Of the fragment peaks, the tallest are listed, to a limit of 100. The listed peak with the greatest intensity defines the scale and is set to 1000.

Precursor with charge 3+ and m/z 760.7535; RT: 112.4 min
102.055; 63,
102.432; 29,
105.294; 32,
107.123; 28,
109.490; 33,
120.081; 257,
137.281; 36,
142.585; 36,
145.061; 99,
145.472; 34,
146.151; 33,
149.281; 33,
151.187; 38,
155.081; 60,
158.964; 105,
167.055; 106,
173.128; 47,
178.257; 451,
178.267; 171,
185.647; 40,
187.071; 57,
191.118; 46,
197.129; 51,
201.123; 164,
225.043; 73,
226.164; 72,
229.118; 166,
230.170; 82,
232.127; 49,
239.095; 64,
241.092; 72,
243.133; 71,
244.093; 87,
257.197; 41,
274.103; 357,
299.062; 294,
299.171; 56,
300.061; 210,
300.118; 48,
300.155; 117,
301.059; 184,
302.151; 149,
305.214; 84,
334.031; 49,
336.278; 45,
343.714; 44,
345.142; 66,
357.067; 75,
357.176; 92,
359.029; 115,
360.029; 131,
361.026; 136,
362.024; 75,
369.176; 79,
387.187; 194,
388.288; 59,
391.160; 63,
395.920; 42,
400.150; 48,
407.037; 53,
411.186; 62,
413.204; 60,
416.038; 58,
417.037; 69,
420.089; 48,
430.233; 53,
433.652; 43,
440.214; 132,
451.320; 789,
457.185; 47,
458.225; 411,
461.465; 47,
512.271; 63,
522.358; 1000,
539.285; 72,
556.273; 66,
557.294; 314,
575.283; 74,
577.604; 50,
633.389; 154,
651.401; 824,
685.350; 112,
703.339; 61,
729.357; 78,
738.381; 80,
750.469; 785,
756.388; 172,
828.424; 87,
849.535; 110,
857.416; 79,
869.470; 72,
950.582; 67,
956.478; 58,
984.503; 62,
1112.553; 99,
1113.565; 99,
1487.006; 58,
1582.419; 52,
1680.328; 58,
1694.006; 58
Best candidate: SGELAVQALDQFATVVEAK[+304.2071]
Probability correct: 99%
Mods: a TMTpro tag on K19
Formula: C95[13C]7H167N23[15N]2O33
Monoisotopic mass: 2279.2334 Da
Intensity explained: 61%
Backbone bonds with an ion: 16 of 18
Protein's organism: Mus musculus
Observed mass: 2279.239 Da
Residues the ladder does not order: S1-G2, F12-A13
Annotation:
m/z 451.32: y1
m/z 226.16: y1^2+
m/z 522.36: y2
m/z 651.40: y3
m/z 750.47: y4
m/z 849.54: y5
m/z 950.58: y6
m/z 145.06: b2
m/z 274.10: b3
m/z 387.19: b4
m/z 458.23: b5
m/z 557.29: b6
m/z 685.35: b7
m/z 756.39: b8
m/z 869.47: b9
m/z 984.50: b10
m/z 1112.55: b11
m/z 633.39: y3-H2O
m/z 369.18: b4-H2O
m/z 440.21: b5-H2O
m/z 539.29: b6-H2O
m/z 738.38: b8-H2O
m/z 430.23: a5
m/z 173.13: int(TV-CO)
m/z 187.07: int(GE)
m/z 201.12: int(TV)
m/z 229.12: int(LD)
m/z 243.13: int(EL)
m/z 244.09: int(DQ)
m/z 299.17: int(AVQ)
m/z 300.16: int(GEL)
m/z 357.18: int(LDQ)
m/z 391.16: int(DQF)
m/z 102.06: E immonium
m/z 120.08: F immonium
m/z 305.21: intact tag
m/z 1113.57: b11 isotope

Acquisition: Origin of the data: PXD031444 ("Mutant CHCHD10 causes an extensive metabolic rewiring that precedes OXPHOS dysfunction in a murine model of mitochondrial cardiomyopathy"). Species sampled: Mus musculus. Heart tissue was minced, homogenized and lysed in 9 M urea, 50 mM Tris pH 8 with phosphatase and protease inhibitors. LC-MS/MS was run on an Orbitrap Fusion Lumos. Experimental condition: material: heart. Protease for the digest: trypsin. The fragmentation method was HCD, and the measurements were made on Orbitrap Fusion Lumos.